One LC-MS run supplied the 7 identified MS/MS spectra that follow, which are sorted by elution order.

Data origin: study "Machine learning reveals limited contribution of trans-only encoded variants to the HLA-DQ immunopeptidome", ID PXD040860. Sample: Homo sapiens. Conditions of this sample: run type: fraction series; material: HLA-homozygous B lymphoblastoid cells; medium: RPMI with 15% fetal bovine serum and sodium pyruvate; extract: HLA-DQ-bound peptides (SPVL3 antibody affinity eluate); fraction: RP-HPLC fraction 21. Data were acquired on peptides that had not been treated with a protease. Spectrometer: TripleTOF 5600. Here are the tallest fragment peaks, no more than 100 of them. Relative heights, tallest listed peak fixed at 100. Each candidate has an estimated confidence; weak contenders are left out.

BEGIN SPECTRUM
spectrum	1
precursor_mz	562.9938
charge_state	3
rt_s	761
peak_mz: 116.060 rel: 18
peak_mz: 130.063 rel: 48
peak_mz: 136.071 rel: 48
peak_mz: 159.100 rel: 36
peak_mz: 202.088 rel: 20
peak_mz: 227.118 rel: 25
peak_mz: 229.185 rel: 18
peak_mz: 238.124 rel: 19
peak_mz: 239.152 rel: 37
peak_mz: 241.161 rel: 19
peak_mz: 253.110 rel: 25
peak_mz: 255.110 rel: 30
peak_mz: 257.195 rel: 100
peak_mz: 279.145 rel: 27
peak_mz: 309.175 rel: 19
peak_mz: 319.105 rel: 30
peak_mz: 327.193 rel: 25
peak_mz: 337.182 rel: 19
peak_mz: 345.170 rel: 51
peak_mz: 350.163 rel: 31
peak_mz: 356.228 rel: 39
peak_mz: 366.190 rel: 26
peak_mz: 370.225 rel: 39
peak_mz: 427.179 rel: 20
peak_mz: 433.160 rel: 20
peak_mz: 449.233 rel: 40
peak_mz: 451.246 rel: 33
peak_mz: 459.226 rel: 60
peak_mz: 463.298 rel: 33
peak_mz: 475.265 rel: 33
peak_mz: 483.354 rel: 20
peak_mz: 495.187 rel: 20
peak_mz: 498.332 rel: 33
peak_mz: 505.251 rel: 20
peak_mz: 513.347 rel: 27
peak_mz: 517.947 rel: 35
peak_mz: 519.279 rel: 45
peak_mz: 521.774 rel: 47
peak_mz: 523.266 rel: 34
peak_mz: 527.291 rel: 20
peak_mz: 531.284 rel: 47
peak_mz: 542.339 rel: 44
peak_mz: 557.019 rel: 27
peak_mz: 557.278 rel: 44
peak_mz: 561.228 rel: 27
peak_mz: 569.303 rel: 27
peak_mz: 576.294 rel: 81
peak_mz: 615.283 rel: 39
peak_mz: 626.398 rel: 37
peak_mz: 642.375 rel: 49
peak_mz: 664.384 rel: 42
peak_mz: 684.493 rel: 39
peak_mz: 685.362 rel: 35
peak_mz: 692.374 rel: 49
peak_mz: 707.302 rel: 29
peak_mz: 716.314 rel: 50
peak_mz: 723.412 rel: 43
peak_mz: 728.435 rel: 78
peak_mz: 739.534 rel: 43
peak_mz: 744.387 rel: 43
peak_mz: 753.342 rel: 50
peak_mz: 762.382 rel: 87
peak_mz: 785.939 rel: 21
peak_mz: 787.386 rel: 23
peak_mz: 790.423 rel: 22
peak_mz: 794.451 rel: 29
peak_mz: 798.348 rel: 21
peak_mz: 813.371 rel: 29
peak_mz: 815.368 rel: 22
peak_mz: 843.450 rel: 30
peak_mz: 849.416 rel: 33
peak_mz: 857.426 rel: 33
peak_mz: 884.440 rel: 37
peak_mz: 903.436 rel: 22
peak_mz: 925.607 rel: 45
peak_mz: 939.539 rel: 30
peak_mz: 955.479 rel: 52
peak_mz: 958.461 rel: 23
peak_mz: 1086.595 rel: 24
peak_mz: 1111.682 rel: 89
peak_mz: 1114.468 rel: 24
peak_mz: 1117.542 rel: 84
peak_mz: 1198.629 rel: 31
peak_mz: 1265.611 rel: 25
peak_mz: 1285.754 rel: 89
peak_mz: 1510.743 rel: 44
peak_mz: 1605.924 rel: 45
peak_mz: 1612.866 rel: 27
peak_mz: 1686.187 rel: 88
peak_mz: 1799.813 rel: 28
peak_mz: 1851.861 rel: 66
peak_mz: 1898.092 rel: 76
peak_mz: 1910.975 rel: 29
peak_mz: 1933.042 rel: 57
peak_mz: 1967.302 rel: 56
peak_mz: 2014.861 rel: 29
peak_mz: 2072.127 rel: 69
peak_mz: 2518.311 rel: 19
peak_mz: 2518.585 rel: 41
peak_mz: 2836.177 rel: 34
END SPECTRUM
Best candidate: LKKKGIAWWTDKNV
Reliability: 90%
Close rivals: none
Peaks accounted for: b8++ at 463.298 | y5 at 576.294 | b11++ at 664.384 | y12++ at 723.412 | b12++ at 728.435 | b7 at 739.534 | y6 at 762.382 | b8 at 925.607 | b9 at 1111.682

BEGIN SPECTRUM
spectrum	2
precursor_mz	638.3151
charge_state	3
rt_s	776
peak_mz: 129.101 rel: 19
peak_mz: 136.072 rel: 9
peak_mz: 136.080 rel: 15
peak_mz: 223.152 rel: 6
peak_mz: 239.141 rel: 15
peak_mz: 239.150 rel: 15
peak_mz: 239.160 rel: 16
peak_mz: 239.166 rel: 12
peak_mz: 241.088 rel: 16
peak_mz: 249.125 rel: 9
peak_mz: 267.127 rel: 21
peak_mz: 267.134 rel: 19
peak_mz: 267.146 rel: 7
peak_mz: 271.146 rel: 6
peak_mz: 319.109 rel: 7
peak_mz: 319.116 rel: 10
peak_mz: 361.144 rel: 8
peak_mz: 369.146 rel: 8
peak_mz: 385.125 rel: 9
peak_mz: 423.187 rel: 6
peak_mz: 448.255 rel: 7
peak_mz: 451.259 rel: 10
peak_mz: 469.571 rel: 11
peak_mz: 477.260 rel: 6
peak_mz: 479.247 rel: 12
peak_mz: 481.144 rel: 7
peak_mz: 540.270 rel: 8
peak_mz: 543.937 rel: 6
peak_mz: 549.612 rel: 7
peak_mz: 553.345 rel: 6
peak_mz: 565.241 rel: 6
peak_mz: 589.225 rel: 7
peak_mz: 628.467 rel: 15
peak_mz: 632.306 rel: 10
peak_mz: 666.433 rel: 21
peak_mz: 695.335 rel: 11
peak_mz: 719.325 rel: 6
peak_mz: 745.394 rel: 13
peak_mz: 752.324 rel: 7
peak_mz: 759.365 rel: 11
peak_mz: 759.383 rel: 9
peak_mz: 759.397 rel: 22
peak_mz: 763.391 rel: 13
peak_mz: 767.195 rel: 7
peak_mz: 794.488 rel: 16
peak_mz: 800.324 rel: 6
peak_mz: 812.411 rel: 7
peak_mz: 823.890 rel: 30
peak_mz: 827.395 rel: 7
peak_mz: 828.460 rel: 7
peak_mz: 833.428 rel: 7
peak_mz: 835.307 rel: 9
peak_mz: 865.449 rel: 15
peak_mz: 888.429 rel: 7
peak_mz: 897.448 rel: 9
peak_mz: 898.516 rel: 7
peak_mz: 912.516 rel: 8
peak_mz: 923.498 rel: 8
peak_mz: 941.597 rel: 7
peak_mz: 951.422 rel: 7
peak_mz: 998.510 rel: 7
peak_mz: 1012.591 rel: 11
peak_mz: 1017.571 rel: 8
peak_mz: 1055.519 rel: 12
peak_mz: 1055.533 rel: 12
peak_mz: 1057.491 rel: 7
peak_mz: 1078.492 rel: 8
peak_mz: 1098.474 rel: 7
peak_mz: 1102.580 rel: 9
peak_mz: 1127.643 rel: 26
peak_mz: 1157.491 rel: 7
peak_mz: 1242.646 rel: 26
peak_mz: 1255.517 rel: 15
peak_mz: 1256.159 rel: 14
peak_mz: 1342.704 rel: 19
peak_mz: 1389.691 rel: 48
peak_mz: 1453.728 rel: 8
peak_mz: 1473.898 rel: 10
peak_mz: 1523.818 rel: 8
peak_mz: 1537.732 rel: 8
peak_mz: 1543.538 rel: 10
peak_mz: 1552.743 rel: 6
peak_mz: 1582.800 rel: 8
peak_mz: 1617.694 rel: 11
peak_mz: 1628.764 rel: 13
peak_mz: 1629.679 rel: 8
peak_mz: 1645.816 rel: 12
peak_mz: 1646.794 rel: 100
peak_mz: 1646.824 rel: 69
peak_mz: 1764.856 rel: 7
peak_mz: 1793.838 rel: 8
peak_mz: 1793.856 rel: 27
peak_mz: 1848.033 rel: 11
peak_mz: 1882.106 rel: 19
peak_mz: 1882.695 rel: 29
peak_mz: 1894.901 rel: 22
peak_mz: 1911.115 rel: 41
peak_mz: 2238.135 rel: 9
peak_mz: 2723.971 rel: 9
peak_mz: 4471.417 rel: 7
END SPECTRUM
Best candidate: APKKQIQFADDM(+15.99)QEFT
Reliability: 99%
Close rivals: none
Peaks accounted for: y2-H2O at 249.125 | y2 at 267.134 | b5 at 553.345 | parent-H2O+++ at 632.306 | b6 at 666.433 | b12++ at 695.335 | b13++ at 759.383 | b7 at 794.488 | b14++ at 823.890 | b15-H2O++ at 888.429 | b9 at 1012.591 | b10 at 1127.643 | b11 at 1242.646 | b12 at 1389.691 | b14-H2O at 1628.764 | b14 at 1646.794 | b15 at 1793.856

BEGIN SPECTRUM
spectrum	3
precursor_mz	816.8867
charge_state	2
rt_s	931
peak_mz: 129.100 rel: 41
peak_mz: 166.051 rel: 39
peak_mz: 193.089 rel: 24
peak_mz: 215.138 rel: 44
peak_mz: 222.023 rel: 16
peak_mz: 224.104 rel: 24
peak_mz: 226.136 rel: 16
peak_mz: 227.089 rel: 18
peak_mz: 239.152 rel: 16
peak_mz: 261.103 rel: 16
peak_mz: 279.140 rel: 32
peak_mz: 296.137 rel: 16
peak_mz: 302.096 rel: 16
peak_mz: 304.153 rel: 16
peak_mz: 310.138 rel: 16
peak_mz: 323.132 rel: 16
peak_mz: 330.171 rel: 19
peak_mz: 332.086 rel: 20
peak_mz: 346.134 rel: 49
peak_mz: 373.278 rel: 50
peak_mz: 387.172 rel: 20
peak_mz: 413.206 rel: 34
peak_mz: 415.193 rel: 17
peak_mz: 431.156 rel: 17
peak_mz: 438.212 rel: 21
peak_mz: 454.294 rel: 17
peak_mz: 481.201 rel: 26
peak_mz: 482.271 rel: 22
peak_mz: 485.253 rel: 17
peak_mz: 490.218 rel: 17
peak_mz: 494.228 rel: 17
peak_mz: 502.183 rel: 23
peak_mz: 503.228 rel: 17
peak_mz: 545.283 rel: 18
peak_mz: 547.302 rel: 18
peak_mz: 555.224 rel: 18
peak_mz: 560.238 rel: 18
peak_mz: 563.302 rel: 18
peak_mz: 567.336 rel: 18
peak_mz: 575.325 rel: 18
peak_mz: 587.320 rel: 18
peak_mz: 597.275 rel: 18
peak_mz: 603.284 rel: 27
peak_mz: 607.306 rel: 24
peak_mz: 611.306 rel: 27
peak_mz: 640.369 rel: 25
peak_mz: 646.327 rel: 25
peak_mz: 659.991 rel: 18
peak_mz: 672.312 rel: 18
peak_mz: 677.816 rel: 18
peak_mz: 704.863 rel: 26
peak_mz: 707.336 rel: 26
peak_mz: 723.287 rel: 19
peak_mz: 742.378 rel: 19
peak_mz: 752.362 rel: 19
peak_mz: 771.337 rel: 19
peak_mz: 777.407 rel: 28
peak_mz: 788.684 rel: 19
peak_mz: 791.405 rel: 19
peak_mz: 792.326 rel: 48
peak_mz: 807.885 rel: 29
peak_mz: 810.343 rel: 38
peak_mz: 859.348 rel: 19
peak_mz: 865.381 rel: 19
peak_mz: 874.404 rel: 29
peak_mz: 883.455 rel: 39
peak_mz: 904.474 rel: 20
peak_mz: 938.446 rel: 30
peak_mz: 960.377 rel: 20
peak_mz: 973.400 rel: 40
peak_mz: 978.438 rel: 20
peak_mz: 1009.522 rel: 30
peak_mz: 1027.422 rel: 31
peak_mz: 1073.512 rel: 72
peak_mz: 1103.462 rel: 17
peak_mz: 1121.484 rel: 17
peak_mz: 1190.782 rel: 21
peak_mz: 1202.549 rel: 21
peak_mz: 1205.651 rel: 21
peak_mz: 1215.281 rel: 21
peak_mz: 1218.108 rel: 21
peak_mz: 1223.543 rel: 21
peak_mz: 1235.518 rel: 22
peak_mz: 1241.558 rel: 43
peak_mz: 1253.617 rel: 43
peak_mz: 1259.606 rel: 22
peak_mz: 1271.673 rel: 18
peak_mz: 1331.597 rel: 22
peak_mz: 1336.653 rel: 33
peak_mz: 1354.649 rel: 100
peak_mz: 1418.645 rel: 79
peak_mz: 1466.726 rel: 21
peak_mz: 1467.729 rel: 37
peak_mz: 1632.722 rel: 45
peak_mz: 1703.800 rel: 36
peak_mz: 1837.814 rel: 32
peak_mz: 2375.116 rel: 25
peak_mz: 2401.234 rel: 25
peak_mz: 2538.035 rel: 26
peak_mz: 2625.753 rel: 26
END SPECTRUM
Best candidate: TLSEESYKDSTLIM(+15.99)
Reliability: 99%
Close rivals: none
Peaks accounted for: y1 at 166.051 | b2 at 215.138 | y2 at 279.140 | b4-H2O at 413.206 | b12++ at 677.816 | b7-H2O at 792.326 | parent-H2O++ at 807.885 | b7 at 810.343 | b8 at 938.446 | y9-CH4SO at 1009.522 | y9 at 1073.512 | y10 at 1202.549 | b11-H2O at 1223.543 | b11 at 1241.558 | y11 at 1331.597 | b12-H2O at 1336.653 | b12 at 1354.649 | y12 at 1418.645 | b13 at 1467.729

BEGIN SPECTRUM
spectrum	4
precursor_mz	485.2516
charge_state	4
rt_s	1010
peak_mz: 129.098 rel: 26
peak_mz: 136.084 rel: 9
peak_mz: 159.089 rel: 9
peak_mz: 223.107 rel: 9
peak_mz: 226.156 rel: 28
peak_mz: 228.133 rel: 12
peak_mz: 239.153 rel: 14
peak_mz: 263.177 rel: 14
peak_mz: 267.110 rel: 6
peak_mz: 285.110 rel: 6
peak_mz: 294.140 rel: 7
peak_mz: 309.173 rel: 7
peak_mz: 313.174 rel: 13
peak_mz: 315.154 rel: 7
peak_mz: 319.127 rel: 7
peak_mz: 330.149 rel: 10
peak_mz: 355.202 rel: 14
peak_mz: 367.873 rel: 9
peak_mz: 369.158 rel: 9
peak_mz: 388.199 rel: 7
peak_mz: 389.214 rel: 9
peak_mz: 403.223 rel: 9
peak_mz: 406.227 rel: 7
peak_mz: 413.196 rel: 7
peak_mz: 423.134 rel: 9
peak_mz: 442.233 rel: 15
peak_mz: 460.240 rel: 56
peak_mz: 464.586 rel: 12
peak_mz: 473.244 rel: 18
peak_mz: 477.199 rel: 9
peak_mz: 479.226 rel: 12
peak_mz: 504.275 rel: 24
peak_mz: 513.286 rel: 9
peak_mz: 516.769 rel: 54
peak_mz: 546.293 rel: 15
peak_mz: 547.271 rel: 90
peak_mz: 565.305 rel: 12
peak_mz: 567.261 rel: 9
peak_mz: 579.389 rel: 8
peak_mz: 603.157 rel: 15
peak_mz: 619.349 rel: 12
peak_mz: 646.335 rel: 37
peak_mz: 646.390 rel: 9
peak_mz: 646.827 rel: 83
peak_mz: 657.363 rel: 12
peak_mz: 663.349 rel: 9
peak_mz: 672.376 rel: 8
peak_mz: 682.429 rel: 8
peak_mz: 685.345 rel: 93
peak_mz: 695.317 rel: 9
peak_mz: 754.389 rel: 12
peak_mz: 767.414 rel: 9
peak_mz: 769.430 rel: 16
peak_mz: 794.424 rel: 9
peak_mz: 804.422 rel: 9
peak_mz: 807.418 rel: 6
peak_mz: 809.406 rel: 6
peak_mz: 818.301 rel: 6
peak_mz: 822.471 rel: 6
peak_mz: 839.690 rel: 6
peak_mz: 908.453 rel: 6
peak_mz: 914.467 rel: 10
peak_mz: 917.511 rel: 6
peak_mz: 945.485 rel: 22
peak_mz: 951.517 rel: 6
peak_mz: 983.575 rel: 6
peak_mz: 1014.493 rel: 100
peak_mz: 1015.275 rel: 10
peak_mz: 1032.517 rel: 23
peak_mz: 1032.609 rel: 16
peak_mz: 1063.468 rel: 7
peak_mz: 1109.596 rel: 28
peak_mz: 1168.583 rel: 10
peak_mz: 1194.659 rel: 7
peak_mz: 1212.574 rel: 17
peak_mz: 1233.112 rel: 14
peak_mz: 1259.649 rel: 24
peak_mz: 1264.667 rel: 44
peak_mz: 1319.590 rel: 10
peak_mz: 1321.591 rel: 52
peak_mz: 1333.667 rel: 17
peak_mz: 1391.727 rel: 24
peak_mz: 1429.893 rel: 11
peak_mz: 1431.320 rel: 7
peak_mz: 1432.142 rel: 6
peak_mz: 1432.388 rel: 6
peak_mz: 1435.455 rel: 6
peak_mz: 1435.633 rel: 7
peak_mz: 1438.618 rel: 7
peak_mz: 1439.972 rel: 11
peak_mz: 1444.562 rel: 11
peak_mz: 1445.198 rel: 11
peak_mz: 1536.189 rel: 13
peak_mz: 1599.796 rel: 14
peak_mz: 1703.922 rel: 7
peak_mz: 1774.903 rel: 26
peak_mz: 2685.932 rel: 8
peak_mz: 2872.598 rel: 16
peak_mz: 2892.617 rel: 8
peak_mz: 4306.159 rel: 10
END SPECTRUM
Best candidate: RVEYHFLSPYVSPKES
Reliability: 99%
Close rivals: none
Peaks accounted for: b2-NH3 at 239.153 | y4-H2O at 442.233 | y4 at 460.240 | b7++ at 473.244 | b8++ at 516.769 | y5 at 547.271 | y6 at 646.335 | b10++ at 646.827 | PYVSPK internal at 672.376 | b5 at 685.345 | y7 at 809.406 | b15-NH3++ at 908.453 | b7 at 945.485 | b8 at 1032.517 | b11 at 1391.727 | b14 at 1703.922

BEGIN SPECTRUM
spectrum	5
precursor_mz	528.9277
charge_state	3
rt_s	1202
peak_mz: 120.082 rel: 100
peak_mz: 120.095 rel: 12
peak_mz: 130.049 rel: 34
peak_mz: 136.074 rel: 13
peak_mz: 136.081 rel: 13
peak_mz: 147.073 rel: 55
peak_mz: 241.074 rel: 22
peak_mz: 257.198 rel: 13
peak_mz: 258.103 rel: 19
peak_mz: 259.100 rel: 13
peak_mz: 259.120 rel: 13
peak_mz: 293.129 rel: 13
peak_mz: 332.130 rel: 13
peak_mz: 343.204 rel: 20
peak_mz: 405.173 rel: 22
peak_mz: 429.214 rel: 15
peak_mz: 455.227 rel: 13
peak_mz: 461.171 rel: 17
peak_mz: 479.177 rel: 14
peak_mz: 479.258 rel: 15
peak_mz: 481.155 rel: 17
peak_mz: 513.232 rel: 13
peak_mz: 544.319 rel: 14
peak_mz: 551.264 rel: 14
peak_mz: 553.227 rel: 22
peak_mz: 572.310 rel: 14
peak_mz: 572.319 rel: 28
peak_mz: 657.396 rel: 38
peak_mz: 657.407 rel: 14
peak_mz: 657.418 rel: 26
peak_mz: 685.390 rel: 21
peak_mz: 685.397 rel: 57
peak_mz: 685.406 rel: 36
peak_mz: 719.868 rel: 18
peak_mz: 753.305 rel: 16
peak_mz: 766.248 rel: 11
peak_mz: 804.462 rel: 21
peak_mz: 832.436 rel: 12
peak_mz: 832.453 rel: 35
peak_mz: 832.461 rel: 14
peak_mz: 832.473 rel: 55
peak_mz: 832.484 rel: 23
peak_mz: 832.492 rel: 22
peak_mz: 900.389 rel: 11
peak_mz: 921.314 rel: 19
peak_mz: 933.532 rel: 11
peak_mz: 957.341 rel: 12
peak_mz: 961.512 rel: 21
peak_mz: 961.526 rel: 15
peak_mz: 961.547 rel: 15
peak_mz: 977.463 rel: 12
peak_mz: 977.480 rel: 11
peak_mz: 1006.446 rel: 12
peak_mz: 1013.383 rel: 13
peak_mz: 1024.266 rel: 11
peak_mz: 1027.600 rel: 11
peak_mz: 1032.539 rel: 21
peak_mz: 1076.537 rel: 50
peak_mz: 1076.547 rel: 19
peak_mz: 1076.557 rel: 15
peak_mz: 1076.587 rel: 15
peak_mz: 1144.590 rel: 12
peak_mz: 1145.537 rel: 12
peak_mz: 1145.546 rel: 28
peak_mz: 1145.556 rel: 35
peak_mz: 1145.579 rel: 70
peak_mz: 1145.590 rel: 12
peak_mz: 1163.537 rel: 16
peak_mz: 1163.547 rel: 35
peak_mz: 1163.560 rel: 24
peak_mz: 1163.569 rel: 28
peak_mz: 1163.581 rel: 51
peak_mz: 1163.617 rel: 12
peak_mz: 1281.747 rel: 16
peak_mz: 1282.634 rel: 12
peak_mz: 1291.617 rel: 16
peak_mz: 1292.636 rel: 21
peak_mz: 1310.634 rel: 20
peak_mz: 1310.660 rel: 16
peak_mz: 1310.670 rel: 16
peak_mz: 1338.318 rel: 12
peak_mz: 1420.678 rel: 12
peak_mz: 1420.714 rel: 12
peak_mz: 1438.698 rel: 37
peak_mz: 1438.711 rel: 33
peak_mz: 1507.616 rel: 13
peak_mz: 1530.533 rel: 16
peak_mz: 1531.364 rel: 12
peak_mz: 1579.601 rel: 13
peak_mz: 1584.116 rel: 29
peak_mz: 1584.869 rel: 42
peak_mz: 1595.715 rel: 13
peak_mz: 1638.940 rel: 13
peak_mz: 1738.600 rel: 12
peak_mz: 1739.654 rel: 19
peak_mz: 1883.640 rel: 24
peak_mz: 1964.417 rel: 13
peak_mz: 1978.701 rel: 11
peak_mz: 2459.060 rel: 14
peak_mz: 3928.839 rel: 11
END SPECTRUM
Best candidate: VSRQTLFEDSFQQ
Reliability: 99%
Close rivals: none
Peaks accounted for: imm(F) at 120.082 | y1-NH3 at 130.049 | b3 at 343.204 | y3-NH3 at 405.173 | FEDS internal at 479.177 | a5 at 544.319 | b5 at 572.319 | a6 at 657.407 | b6 at 685.397 | y6 at 753.305 | b7 at 832.473 | y7 at 900.389 | b8 at 961.512 | b9 at 1076.537 | b10-H2O at 1145.556 | b10 at 1163.569 | a11 at 1282.634 | b11-H2O at 1292.636 | b11 at 1310.634 | b12-H2O at 1420.678 | b12 at 1438.698

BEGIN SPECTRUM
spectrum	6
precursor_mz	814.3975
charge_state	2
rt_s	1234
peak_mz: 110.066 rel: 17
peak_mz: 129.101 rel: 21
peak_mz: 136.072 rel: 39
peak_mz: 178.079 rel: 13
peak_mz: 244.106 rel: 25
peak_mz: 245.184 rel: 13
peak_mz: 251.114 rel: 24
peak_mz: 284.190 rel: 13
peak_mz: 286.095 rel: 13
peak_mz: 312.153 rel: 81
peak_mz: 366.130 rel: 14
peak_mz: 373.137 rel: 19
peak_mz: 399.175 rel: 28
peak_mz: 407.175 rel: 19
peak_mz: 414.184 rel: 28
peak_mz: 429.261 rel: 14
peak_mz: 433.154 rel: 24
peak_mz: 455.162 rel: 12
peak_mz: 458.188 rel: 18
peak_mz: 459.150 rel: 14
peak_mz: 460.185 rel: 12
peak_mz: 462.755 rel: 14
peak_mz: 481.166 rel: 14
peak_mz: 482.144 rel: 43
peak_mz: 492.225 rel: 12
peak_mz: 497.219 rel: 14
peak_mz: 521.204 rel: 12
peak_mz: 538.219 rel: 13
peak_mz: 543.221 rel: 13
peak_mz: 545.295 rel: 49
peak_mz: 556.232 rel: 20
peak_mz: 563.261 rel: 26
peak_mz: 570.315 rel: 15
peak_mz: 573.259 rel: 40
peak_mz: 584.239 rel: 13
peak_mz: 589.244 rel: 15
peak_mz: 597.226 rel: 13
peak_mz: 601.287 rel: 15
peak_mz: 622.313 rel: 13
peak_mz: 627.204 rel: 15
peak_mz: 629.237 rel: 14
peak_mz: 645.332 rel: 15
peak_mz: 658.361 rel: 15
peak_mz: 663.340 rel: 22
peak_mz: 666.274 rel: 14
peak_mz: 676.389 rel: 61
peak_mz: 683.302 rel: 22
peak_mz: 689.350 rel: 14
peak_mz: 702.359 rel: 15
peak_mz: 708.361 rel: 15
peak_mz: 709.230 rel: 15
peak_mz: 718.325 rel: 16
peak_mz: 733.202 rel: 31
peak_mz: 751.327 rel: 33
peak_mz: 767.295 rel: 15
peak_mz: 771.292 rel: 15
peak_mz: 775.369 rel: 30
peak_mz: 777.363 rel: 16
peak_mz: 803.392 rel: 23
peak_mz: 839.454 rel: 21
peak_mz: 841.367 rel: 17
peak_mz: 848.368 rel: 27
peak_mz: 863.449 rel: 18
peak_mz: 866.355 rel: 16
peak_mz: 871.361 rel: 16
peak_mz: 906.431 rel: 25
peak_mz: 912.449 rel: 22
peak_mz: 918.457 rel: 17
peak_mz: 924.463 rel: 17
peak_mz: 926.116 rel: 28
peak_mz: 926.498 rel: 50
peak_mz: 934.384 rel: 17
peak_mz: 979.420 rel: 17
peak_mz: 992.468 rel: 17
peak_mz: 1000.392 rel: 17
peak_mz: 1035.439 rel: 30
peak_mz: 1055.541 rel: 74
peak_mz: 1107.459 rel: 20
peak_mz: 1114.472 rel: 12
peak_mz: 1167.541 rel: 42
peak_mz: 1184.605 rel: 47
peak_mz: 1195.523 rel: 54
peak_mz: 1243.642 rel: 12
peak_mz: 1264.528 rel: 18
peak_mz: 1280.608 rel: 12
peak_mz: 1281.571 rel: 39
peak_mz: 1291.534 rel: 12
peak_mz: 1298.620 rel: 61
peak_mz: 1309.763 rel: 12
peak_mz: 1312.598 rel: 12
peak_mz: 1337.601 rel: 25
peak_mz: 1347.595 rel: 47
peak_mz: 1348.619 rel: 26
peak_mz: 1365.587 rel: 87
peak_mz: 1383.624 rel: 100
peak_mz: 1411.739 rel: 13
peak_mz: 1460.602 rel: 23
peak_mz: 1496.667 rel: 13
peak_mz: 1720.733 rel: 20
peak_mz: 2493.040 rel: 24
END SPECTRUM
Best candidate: DTLNEESYKDSTLI
Reliability: 99%
Close rivals: none
Peaks accounted for: y2 at 245.184 | b3-H2O at 312.153 | NEE internal at 373.137 | b5-NH3 at 556.232 | b5 at 573.259 | b10-H2O++ at 589.244 | y6 at 676.389 | b12-H2O++ at 683.302 | y7 at 839.454 | y8 at 926.498 | b8-H2O at 934.384 | y9 at 1055.541 | y10-NH3 at 1167.541 | b10 at 1195.523 | b11-H2O at 1264.528 | y11-H2O at 1280.608 | y11-NH3 at 1281.571 | y11 at 1298.620 | b12-H2O at 1365.587 | b12 at 1383.624 | b13 at 1496.667

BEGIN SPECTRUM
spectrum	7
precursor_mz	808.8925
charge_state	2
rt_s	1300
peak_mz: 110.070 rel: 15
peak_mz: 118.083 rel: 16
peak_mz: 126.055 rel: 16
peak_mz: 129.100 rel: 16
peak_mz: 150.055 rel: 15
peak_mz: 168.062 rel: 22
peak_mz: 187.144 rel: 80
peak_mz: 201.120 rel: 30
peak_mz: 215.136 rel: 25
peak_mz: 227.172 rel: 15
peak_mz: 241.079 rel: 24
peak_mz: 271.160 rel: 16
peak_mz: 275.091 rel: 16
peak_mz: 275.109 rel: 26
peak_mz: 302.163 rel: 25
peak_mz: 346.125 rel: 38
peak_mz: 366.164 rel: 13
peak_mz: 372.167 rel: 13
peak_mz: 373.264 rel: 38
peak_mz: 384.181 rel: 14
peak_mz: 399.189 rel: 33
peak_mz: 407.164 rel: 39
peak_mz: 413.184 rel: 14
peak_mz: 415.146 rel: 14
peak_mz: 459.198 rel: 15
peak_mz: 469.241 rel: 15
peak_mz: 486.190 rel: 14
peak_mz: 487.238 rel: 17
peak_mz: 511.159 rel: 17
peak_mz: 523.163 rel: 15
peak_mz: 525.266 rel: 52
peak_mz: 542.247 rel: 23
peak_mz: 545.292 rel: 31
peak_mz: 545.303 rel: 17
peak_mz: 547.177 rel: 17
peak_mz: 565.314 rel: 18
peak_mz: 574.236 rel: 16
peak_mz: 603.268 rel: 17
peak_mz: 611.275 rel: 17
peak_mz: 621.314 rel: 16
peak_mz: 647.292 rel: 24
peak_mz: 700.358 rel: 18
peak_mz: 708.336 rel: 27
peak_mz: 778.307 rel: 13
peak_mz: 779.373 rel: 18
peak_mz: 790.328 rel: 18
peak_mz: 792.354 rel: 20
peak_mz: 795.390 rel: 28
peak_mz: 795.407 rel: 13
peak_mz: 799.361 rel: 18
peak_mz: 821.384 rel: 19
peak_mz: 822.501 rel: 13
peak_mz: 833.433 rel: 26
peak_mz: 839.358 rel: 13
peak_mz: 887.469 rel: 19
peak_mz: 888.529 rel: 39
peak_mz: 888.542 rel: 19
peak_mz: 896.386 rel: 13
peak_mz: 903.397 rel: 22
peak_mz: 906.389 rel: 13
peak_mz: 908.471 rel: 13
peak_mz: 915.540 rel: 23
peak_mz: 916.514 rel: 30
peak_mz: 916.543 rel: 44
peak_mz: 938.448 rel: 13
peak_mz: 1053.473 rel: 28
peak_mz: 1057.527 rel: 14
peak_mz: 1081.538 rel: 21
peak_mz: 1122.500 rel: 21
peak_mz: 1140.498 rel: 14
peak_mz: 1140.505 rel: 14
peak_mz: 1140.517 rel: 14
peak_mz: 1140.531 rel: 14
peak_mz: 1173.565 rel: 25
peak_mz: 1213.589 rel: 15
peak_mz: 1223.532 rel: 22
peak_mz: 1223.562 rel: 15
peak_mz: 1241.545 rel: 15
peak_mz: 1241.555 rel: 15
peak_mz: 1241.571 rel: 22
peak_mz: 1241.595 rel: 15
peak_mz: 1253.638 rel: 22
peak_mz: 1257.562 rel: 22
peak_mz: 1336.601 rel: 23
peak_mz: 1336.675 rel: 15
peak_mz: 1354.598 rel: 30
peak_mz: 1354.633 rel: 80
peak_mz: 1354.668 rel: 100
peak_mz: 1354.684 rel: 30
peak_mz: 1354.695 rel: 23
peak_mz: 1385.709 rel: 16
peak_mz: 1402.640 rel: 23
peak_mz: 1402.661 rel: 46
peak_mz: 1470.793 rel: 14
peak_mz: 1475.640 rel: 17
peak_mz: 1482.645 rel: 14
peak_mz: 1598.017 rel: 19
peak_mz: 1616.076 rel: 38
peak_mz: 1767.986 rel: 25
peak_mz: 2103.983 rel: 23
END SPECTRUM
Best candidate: TLSEESYKDSTLIM
Reliability: 99%
Close rivals: none
Peaks accounted for: a2 at 187.144 | b2 at 215.136 | b5-H2O at 542.247 | b6 at 647.292 | b8 at 938.448 | b9 at 1053.473 | y9 at 1057.527 | b10-H2O at 1122.500 | b10 at 1140.505 | b11-H2O at 1223.532 | b11 at 1241.555 | b12 at 1354.633 | y12 at 1402.640